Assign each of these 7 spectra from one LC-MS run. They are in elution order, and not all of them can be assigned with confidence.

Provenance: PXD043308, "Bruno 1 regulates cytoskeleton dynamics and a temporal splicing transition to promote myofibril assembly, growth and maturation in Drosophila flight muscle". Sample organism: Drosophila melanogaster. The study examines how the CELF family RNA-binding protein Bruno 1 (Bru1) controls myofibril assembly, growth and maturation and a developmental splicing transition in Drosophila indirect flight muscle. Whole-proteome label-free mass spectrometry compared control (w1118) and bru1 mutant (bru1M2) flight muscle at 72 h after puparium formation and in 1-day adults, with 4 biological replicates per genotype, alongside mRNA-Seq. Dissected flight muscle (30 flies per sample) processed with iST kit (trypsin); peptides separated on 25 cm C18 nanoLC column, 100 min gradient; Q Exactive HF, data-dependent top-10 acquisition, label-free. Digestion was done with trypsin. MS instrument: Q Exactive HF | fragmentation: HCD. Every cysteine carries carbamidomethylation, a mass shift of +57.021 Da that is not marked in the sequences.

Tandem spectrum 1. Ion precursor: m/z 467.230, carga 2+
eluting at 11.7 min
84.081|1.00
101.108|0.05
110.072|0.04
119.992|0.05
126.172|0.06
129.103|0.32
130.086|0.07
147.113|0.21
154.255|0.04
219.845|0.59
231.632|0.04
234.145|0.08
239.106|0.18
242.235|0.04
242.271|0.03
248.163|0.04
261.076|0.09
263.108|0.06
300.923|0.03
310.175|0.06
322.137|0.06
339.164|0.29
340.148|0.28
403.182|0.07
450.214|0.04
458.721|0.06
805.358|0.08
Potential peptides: {"KPEEDSTK": 0.80}
Explained peaks: 84.081 -> imm. K-NH3, 129.103 -> y1-H2O, 147.113 -> y1, 805.358 -> y7, 403.182 -> y7(2+), 130.086 -> y1-NH3, 458.721 -> p-NH3(2+), 101.108 -> a1, 248.163 -> y2, 450.214 -> y4

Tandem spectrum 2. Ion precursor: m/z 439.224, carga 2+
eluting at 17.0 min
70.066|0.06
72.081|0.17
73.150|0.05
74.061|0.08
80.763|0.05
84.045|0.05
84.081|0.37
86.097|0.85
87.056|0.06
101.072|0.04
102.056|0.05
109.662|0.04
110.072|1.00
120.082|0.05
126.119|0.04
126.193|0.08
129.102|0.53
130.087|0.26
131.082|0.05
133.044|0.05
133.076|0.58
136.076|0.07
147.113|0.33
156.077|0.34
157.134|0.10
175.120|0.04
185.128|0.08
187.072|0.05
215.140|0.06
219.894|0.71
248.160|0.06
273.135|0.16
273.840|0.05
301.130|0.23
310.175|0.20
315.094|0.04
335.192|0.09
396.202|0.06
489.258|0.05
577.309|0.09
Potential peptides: {"HYIESTK": 0.55}
Explained peaks: 110.072 -> imm. H, 86.097 -> imm. L/I, 129.102 -> y1-H2O, 84.081 -> imm. K-NH3, 147.113 -> y1, 130.087 -> y1-NH3, 301.130 -> b2, 273.135 -> a2, 335.192 -> y3, 577.309 -> y5, 74.061 -> imm. T, 136.076 -> imm. Y, 248.160 -> y2, 396.202 -> b3-H2O, 84.045 -> imm. E-H2O, 102.056 -> imm. E

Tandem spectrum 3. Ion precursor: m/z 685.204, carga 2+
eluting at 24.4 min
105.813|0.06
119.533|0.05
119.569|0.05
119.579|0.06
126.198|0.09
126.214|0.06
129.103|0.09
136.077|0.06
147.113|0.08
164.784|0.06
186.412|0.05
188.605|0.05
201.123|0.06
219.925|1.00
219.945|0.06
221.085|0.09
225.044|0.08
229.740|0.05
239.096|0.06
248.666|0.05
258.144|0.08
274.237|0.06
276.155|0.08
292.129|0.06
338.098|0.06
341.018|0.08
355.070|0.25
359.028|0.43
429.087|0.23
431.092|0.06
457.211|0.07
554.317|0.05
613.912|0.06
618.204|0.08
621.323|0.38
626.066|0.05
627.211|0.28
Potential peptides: unknown

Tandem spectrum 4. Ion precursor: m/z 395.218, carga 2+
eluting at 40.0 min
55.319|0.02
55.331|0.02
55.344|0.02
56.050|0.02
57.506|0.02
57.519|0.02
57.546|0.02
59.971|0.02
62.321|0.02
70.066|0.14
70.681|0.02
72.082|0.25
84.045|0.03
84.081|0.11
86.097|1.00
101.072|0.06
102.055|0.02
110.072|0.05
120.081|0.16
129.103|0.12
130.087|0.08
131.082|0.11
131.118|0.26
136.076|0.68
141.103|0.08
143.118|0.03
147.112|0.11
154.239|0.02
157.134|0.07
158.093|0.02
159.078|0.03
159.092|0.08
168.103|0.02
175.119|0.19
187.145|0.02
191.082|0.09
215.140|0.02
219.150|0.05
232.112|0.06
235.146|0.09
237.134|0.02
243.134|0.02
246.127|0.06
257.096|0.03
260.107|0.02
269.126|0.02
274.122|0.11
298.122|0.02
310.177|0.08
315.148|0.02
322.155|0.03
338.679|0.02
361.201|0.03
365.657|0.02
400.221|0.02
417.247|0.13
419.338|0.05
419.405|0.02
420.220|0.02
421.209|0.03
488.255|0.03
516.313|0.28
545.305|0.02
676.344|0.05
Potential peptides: no confident match

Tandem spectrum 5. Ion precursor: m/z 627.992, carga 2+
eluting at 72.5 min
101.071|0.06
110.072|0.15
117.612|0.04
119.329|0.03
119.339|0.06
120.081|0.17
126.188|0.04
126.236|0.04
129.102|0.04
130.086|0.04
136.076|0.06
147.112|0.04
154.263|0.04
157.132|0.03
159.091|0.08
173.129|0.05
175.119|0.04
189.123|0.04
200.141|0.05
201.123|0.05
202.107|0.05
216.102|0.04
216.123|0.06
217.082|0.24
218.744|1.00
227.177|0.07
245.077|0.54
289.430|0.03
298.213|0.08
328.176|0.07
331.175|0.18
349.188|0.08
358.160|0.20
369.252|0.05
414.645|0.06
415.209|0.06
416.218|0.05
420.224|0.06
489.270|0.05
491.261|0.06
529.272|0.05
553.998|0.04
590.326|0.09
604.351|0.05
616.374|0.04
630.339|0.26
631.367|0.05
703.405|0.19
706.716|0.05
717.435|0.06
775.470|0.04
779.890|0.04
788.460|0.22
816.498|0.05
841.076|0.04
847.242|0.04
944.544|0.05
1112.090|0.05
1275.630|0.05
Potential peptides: no peptide assigned

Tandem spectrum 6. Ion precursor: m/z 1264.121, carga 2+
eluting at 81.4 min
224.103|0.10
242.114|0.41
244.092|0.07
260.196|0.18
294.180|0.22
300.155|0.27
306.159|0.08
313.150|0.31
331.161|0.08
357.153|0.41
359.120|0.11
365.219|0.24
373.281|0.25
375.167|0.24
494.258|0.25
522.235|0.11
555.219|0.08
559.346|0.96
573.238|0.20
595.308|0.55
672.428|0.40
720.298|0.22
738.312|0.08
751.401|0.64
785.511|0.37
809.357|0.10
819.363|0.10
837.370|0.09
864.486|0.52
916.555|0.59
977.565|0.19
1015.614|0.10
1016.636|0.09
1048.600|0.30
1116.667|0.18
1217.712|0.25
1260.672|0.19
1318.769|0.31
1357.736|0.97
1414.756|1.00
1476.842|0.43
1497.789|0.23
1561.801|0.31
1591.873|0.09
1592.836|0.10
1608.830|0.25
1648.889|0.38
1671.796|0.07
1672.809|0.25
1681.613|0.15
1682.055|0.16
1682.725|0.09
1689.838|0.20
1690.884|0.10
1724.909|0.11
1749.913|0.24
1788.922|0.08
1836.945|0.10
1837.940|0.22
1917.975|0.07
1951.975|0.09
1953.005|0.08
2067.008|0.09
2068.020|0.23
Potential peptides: unidentified

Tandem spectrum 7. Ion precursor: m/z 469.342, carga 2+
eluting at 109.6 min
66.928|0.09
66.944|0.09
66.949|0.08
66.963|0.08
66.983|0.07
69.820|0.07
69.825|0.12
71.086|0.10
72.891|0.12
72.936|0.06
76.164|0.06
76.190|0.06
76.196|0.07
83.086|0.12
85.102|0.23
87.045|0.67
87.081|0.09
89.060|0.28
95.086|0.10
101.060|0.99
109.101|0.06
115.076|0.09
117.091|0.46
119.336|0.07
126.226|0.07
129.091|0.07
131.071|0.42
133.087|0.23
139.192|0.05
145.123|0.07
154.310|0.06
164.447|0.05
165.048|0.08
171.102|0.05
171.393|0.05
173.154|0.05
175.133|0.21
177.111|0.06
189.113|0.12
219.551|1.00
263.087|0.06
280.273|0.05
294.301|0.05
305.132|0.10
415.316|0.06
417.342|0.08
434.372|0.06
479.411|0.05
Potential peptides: no peptide assigned